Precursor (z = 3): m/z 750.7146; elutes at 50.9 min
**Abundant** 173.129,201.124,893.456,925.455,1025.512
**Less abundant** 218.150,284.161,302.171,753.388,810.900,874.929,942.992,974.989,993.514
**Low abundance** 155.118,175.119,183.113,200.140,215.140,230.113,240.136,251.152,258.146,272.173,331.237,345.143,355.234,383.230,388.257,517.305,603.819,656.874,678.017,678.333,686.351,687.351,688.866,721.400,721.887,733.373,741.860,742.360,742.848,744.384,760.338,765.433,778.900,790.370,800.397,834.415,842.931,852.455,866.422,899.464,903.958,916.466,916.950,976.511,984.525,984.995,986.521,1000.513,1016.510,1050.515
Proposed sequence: SITVTQDEGIRPSTTM(ox)EGLAK
Certainty: 0.99
Modified residues: oxidation on M16
Elemental formula: C93H160N26O36S
Calculated mass: 2249.1209 Da
Error: +0.5 ppm
Share of listed intensity explained: 82%
Cleavages seen: 12 of 20
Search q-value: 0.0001
Species: Homo sapiens
Precursor neutral mass: 2249.122 Da
Order not shown by the fragments: S1-I2, G9-I10, P12-E17, A20-K21
Annotation: 173.129 a2, 925.455 y17++, 201.124 b2, 1025.512 y19++, 893.456 y17-CH4SO++, 284.161 b3-H2O, 993.514 y19-CH4SO++, 302.171 b3, 974.989 y18++, 810.900 y15++, 753.388 y14++, 942.992 y18-CH4SO++, 874.929 y16++, 218.150 y2, 383.230 b4-H2O, 388.257 y4, 688.866 y13++, 778.900 y15-CH4SO++, 842.931 y16-CH4SO++, 1050.515 y10, 230.113 int. TQ, 916.950 y17-NH3++, 200.140 y2-H2O, 986.521 y10-CH4SO, 1016.510 y19-H2O++, 603.819 y11++, 183.113 b2-H2O, 331.237 y3, 345.143 int. TQD, 215.140 int. IT, 744.384 y14-H2O++

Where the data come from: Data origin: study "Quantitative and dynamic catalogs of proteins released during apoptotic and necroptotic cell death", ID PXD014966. Species: Homo sapiens. Conditions of this sample: time: 7 h; method: label-free. Proteins were subjected to digestion with trypsin. Method used for fragmentation: HCD.